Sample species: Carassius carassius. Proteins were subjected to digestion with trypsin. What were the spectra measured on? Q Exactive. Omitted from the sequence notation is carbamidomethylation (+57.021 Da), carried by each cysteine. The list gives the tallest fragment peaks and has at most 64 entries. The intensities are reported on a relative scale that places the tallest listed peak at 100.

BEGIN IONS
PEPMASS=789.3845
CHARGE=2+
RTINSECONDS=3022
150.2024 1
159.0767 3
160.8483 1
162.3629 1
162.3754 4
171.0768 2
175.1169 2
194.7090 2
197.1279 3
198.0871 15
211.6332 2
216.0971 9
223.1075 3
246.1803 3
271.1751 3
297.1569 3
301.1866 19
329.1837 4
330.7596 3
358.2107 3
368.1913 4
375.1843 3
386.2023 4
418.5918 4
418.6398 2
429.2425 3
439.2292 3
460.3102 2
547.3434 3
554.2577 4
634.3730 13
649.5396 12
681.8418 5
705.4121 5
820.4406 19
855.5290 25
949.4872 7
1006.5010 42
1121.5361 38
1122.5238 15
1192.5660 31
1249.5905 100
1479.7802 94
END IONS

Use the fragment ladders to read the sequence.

The precursor has m/z 789.3845 and charge 2+, which gives a neutral mass of 1576.754 Da.

Reading the y ions from the C-terminus, with water plus a proton (19.018) as the start:
y2 246.1803: +227.1625 = maybe K + V; order not shown
y4 460.3102: +214.1299 = maybe L/I + T; order not shown
y5 547.3434: +87.0332 = S
y6 634.3730: +87.0296 = S
y7 705.4121: +71.0391 = A
y8 820.4406: +115.0285 = D
y9 949.4872: +129.0466 = E
y10 1006.5010: +57.0138 = G
y11 1121.5361: +115.0351 = D
y12 1192.5660: +71.0299 = A
y13 1249.5905: +57.0245 = G
Between the last y ion and the whole peptide (MH+): 328.17 = an open gap

b series, read from the N-terminus, beginning at a proton (1.007):
b2 159.0767: +158.0694 = maybe A + S, or G + T; order not shown
b3 216.0971: +57.0204 = G
b4 329.1837: +113.0866 = L/I
b5 386.2023: +57.0186 = G

Combined: [gap 158.0694]GLGADGEDASS[gap 214.1299][gap 227.1625]. These steps give only the mass of each gap. Leu and Ile weigh the same, so both are written L.

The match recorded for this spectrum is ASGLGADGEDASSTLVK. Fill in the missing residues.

158.0694: AS, 158.069 by calculation
214.1299: TL, 214.132 by calculation
227.1625: VK, 227.163 by calculation
The whole peptide comes to 1576.758 Da, against 1576.754 measured.

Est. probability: 0.99
Fragment ions:
ion	m/z
y2	246.18
y4	460.31
y5	547.34
y6	634.37
y7	705.41
y8	820.44
y9	949.49
y10	1006.50
y11	1121.54
y12	1192.57
y13	1249.59
y14^2	681.84
b2	159.08
b3	216.10
b4	329.18
b5	386.20
b3-H2O	198.09
b5-H2O	368.19
b6-H2O	439.23
b7-H2O	554.26
a4	301.19